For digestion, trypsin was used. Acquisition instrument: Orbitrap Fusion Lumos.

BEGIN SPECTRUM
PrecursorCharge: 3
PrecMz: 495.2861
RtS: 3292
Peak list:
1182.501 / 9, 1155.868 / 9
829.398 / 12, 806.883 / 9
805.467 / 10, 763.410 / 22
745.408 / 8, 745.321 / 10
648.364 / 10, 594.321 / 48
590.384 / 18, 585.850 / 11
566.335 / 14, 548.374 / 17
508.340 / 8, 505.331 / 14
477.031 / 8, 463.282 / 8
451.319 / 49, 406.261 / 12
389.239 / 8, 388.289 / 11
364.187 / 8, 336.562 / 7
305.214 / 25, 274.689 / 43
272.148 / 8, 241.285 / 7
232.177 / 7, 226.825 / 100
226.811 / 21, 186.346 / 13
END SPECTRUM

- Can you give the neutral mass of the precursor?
  1482.836 Da, calculated as (m/z − 1.00728) × 3.

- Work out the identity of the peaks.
  451.319 y(1); 548.374 y(2); 274.689 y(2)^2+; 406.261 b(1); 463.282 b(2); 594.321 b(3); 305.214 tag ion

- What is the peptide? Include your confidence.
  (+304.21)-TGMLDGGPK(+304.21)
ID confidence: 98%
Competing matches: nothing close

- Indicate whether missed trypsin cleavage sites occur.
  There are none.